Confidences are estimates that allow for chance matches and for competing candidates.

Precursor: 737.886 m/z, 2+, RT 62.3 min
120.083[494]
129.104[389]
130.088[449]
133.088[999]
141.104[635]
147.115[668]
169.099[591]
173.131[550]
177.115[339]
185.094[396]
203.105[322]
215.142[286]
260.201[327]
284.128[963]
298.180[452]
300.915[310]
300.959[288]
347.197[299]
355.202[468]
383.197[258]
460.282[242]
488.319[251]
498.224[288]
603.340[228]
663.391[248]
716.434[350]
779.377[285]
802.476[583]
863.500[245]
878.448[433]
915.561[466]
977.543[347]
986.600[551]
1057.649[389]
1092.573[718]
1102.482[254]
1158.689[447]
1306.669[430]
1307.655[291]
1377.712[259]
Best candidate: PADVDNFLDDIIK
Conf.: 99%
PTMs: none
Matched intensity: 51%
Cleavages seen: 12 of 12
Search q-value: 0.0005
Fragment assignments:
* 147.115 = y1+
* 260.201 = y2+
* 488.319 = y4+
* 603.340 = y5+
* 716.434 = y6+
* 863.500 = y7+
* 977.543 = y8+
* 1092.573 = y9+
* 1306.669 = y11+
* 1377.712 = y12+
* 169.099 = b2+
* 284.128 = b3+
* 383.197 = b4+
* 498.224 = b5+
* 1102.482 = b10+
* 129.104 = y1-H2O+
* 130.088 = y1-NH3+
* 141.104 = a2+
* 355.202 = a4+
* 120.083 = Imm-F

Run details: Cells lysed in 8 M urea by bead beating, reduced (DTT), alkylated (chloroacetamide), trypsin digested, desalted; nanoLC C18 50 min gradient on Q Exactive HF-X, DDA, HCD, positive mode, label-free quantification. Sample details: material: bacterial cells; medium: meat simulation medium; time: exponential growth phase. The digest was prepared with trypsin. Recorded with HCD fragmentation (instrument: Q Exactive HF-X).